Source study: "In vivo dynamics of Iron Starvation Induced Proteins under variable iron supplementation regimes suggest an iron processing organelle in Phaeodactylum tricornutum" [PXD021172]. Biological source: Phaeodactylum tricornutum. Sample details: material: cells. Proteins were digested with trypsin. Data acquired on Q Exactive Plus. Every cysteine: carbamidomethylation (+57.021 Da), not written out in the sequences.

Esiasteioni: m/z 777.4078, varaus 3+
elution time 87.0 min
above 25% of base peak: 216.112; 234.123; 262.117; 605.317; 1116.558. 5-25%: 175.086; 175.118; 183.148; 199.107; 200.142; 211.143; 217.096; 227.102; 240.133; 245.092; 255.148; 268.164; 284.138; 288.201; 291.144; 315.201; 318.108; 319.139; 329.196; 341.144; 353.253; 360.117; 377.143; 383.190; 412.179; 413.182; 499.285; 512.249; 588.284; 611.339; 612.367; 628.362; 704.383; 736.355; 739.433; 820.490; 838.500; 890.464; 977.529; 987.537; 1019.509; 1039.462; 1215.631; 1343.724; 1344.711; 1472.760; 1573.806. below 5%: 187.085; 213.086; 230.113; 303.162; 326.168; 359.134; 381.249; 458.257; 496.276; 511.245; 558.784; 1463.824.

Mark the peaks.
175.118  y(1) +R
605.317  y(4) +PWF
303.162  y(4)^2
704.383  y(5) +V
890.464  y(6) +W
1019.509  y(7) +E
1116.558  y(8) +P
558.784  y(8)^2
1215.631  y(9) +V
1343.724  y(10) +K
1472.760  y(11) +E
1573.806  y(12) +T
977.529  y(16)^2
262.117  b(2) +NF
377.143  b(3) +D
588.284  y(4)-17
245.092  b(2)-17
359.134  b(3)-18
360.117  b(3)-17
234.123  a(2)
183.148  int PL-28
199.107  int PE-28
211.143  int PL
213.086  int DP
227.102  int PE
268.164  int PLG
284.138  int PW
326.168  int DPL
381.249  int PLGL
383.190  int DPLG
413.182  int PEW
458.257  int TEKV
512.249  int VPEW
611.339  int PLGLTE

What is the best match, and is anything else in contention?
NFDPLGLTEKVPEWVPWFR (very strong, 99%)

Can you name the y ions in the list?
y1, y4, y5, y6, y7, y8, y9, y10, y11, y12 and y16.

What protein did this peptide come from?
Protein fucoxanthin chlorophyll a/c protein (Lhcr13, B7G502), residues 58 to 76.

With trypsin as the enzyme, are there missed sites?
The number of missed sites is 1: after K10.